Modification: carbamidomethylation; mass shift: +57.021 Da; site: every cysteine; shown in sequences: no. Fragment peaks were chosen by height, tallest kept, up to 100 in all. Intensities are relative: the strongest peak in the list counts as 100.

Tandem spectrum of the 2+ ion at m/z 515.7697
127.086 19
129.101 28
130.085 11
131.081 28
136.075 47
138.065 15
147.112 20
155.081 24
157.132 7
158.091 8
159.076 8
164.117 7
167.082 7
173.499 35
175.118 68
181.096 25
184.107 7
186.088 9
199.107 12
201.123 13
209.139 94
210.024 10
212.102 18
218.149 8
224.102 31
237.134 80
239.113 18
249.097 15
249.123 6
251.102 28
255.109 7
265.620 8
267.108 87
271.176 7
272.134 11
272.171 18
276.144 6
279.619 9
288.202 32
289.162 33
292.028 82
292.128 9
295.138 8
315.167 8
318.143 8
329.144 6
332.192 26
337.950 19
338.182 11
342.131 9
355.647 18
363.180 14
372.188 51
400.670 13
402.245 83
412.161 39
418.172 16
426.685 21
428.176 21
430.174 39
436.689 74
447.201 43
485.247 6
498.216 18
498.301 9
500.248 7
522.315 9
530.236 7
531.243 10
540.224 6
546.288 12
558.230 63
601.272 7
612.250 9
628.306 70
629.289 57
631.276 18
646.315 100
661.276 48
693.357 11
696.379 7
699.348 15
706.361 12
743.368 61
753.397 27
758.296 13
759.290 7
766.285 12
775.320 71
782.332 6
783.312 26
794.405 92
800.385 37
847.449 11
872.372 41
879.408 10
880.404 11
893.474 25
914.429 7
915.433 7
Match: HVTFVDNAK, 0.99
Elemental formula: C46H71N13O14
Precursor mass error: +0.5 ppm
Explained intensity: 18%
Protein match: Ubiquitin-like modifier-activating enzyme ATG7 (Atg7, Q9D906)
Position in protein: 377-385
Organism: Mus musculus
Neutral mass: 1029.525 Da
Ions assigned: 129.101 -> y1-H2O+, 130.085 -> y1-NH3+, 147.112 -> y1+, 201.123 -> y2-NH3+, 209.139 -> a2+, 218.149 -> y2+, 237.134 -> b2+, 315.167 -> y3-NH3+, 332.192 -> y3+, 338.182 -> b3+, 485.247 -> b4+, 546.288 -> y5+, 693.357 -> y6+, 699.348 -> b6+, 794.405 -> y7+, 893.474 -> y8+
Probably co-isolated: HEYQANGPEDLNR, 3+, precursor 514.90. Ions: 175.118 -> y1+, 267.108 -> b2+, 289.162 -> y2+, 402.245 -> y3+, 430.174 -> b3+, 558.230 -> b4+, 646.315 -> y5+, 743.368 -> y6+, 800.385 -> y7+, 914.429 -> y8+

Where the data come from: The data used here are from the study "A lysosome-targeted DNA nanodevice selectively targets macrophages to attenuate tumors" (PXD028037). Sample source (organism): Mus musculus. enzyme=trypsin. The measurements used Orbitrap Fusion Lumos as the mass spectrometer and HCD for fragmentation.